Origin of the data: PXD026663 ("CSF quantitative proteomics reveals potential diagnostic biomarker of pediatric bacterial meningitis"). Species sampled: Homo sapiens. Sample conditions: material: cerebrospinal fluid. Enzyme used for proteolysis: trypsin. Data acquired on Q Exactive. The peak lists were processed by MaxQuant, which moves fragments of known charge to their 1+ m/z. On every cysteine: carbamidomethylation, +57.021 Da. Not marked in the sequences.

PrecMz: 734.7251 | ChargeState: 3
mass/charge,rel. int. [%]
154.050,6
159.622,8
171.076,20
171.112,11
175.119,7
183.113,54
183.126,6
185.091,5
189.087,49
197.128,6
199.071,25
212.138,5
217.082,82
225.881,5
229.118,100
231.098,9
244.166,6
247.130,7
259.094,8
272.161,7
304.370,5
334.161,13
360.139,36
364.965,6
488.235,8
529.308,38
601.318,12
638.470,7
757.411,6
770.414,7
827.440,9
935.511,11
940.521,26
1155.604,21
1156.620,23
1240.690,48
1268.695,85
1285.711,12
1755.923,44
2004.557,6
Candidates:
  GLTTRPGSGLTNIKTEEISEV (99%)
Mass error: -0.2 ppm | Protein's organism: Homo sapiens | Peptide ends: one end was not made by the enzyme
Annotated peaks: 229.118 is y2-H2O+ | 1268.695 is b13+ | 217.082 is internal SE | 189.087 is internal SE-CO | 1755.923 is b17+ | 529.308 is b5+ | 360.139 is internal TEE | 940.521 is b10+ | 199.071 is internal SE-H2O | 1155.604 is b12+ | 334.161 is y3+ | 171.112 is b2+ | 827.440 is b9+ | 231.098 is internal TE | 259.094 is internal EE | 488.235 is internal KTEE | 247.130 is y2+ | 272.161 is b3+ | 770.414 is b8+ | 244.166 is a3+